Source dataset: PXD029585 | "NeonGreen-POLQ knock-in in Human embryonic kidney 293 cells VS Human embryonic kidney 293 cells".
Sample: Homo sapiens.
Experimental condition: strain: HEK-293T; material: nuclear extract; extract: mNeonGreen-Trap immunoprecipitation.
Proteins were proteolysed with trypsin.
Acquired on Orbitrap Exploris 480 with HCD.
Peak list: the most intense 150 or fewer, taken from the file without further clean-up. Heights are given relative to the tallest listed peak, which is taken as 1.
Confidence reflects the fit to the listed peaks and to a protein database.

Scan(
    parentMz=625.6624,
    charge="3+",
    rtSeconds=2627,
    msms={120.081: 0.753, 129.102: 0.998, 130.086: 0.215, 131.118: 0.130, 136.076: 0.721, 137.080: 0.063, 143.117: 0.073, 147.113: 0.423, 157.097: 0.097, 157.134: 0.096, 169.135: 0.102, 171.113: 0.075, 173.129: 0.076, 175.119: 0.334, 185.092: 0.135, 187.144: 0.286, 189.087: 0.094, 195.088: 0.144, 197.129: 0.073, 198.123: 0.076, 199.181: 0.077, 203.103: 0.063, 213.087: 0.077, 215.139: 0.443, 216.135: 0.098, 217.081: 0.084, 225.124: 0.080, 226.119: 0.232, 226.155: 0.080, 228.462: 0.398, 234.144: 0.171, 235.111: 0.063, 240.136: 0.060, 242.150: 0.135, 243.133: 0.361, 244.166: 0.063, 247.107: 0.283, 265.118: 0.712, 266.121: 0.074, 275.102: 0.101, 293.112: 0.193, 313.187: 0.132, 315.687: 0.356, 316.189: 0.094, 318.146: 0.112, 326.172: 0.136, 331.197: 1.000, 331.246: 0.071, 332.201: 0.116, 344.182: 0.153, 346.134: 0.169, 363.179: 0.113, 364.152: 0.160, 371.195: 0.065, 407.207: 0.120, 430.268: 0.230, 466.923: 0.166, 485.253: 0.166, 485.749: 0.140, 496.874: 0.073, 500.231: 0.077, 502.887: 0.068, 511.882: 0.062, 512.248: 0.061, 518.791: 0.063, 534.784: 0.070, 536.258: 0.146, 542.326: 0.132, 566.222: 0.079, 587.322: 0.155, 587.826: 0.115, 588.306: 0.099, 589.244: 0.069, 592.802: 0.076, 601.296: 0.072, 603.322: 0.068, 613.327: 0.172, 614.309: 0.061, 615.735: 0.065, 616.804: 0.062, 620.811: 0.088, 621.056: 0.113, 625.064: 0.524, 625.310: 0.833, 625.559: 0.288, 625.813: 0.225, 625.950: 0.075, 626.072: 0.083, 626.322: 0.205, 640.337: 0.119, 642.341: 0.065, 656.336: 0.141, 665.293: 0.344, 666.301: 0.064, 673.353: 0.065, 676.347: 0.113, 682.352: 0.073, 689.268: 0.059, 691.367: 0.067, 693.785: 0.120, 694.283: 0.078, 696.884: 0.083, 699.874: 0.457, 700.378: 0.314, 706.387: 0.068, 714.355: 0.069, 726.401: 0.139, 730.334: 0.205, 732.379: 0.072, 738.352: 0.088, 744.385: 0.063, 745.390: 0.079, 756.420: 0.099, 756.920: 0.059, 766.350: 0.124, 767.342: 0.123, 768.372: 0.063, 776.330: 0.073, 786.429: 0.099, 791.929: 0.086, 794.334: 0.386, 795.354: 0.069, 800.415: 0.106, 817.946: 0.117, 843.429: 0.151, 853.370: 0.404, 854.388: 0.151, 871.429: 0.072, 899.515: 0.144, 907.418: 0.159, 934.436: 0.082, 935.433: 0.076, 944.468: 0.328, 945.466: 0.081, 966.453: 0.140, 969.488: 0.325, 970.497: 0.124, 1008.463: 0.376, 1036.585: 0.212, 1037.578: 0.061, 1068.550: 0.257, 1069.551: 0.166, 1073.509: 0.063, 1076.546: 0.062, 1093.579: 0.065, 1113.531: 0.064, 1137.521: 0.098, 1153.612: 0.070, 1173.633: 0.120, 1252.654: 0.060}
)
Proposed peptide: EYALPQHHLIQDVPSK (99%)
Mods: none | Theoretical neutral mass: 1873.9686 Da | Bond coverage: 12 of 15 | Protein's organism: Homo sapiens
Annotation: 331.197 [y3], 129.102 [y1-H2O], 136.076 [immonium Y], 265.118 [a2], 699.874 [y12++], 147.113 [y1], 700.378 [y12++ M+1], 430.268 [y4], 130.086 [y1-NH3], 1036.585 [y9], 293.112 [b2], 234.144 [y2], 346.134 [b3-H2O], 364.152 [b3], 587.322 [y10++], 899.515 [y8], 656.336 [y6-NH3], 726.401 [internal-PQHHLI], 313.187 [y3-H2O], 1173.633 [y10], 332.201 [y3 M+1], 587.826 [y10++ M+1], 363.179 [internal-PQH], 275.102 [b2-H2O], 756.420 [y13++], 786.429 [y7], 216.135 [y2-H2O], 157.097 [y3-H2O++], 791.929 [y14++], 592.802 [b10-H2O++], 266.121 [a2 M+1], 714.355 [b12-H2O++], 691.367 [y12-NH3++], 673.353 [y6], 642.341 [y11-H2O++], 137.080 [immonium Y M+1], 518.791 [y9++], 756.920 [y13++ M+1]